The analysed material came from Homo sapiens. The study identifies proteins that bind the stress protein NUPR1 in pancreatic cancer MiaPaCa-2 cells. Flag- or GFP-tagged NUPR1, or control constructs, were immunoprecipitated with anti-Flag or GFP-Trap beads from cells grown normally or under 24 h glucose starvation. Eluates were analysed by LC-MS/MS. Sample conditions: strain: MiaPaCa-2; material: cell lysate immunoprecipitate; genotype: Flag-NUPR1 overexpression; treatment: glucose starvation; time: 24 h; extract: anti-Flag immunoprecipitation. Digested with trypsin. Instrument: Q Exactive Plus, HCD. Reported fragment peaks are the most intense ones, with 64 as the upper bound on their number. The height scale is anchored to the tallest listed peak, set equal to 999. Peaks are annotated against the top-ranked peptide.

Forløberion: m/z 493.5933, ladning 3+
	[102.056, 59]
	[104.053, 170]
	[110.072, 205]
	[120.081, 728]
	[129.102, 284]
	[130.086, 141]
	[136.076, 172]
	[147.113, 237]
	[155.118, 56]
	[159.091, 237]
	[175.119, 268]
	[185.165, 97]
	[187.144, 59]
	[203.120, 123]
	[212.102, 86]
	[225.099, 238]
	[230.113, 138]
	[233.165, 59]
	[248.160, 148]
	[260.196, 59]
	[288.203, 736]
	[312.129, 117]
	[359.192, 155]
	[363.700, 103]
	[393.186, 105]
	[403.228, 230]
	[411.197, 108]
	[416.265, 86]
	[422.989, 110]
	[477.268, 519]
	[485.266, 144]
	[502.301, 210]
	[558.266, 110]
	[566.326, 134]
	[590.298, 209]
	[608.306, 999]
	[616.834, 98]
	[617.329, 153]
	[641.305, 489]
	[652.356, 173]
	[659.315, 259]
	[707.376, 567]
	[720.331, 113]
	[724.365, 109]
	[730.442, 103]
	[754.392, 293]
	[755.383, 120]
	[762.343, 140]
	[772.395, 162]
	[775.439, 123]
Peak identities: 104.053 -> M immonium; 110.072 -> H immonium; 120.081 -> F immonium; 129.102 -> y1-18; 130.086 -> y1-17; 147.113 -> y1; 212.102 -> internal TQ-18; 225.099 -> b2; 230.113 -> internal TQ; 248.160 -> y2; 312.129 -> b3; 359.192 -> y3-17; 393.186 -> b4-18; 411.197 -> b4; 477.268 -> y4; 558.266 -> b5; 590.298 -> y5-18; 608.306 -> y5; 641.305 -> b6-18; 659.315 -> b6; 707.376 -> y6; 754.392 -> b7-18; 772.395 -> b7
Candidate peptides: {"SHSVFTLVMTQTK": 0.99}
Modifications: none | Chemical formula: C65H107N17O20S | Error: -1.2 ppm | Share of listed intensity explained: 61% | Bonds covered: 10 of 12 | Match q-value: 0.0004 | Species: Homo sapiens | Observed mass: 1477.758 Da | Order not fixed by the main ion series: S1-H2, T10-Q11